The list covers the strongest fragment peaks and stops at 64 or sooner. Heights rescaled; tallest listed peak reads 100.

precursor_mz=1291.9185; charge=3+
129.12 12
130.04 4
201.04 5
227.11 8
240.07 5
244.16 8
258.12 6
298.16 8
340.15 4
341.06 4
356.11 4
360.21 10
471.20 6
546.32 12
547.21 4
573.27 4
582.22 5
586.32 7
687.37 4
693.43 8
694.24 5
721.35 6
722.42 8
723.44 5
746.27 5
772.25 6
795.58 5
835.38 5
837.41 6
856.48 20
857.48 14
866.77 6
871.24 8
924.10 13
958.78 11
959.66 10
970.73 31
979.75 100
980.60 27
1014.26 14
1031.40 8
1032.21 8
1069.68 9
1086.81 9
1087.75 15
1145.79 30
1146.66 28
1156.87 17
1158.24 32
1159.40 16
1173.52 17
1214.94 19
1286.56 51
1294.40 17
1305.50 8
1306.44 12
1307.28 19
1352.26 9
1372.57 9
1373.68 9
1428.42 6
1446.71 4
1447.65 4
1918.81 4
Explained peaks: 341.06: b4-H2O | 360.21: y3 | 546.32: y4 | 547.21: y4 isotope | 586.32: b6 | 693.43: y5 | 722.42: b15^2 | 772.25: b8 | 856.48: y6 | 857.48: y6 isotope | 958.78: y15^2 | 970.73: b19-H2O^2 | 979.75: b19^2 | 1086.81: y17^2 | 1156.87: b22^2 | 1214.94: b23^2 or b32^3 | 1307.28: y21-H2O^2 | 1372.57: b14 | 1373.68: b14 isotope | 1446.71: y11 | 1447.65: y11 isotope
Ranked matches:
1. ASAEAREGEEAAAEAEEKQPEEDFQCIVYFWQGR (confidence 0.90)
Mods: none
Calculated monoisotopic mass: 3872.7224 Da
Mass error: +2.9 ppm
Matched intensity: 41%
Bond coverage: 12 of 33
Source protein: Protein flightless-1 homolog (Flii, Q9JJ28)
Organism: Mus musculus

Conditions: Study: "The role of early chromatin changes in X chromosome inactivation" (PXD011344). The analysed material came from Mus musculus. Recorded for this sample: strain: TX1072 female embryonic stem cell line or derived clone; material: embryonic stem cell nuclear extract; extract: anti-FLAG immunoprecipitation, on-bead digest. Proteolysis was carried out with trypsin. Note that the data were acquired on Orbitrap Fusion with HCD fragmentation. Fragment masses are of low resolution, good to about 0.5 m/z.